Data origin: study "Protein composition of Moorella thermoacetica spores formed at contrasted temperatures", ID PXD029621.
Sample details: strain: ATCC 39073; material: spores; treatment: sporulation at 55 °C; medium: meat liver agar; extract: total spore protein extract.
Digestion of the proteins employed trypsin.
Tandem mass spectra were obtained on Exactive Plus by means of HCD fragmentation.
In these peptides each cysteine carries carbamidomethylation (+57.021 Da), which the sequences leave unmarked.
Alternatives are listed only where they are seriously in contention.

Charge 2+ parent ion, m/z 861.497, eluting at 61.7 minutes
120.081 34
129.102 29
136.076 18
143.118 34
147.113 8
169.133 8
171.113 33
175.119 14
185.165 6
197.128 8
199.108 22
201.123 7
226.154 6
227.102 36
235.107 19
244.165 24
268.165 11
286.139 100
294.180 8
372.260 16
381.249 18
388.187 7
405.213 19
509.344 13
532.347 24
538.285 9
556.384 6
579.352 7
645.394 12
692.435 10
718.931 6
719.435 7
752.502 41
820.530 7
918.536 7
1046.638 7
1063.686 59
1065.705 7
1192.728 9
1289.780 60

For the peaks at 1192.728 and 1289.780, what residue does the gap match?
A residue mass of 97.053, that of proline (P), matches the observed gap of 97.052.

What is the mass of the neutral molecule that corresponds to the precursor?
Taking the proton mass 1.00728 off the m/z and then multiplying by 2 gives 1720.979 Da.

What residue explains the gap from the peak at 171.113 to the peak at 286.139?
They sit 115.026 apart, and that matches aspartate (D) (residue mass 115.027).

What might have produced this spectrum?
1. GIDFPEPTLPVAIKPK	almost certain, 99%

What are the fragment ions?
y1	147.113
y2	244.165
y3	372.260
y5	556.384
y7	752.502
y10	1063.686
y10++	532.347
y11	1192.728
y12	1289.780
y12++	645.394
y13++	718.931
b2	171.113
b3	286.139
y1-H2O	129.102
y2-H2O	226.154
a2	143.118
int PV-CO	169.133
int PV	197.128
int PT	199.108
int PE	227.102
int PVA	268.165
int LPVA	381.249
int PVAIK	509.344
int PEPTL	538.285
int PTLPVA	579.352
Imm-F	120.081
y13++ iso1	719.435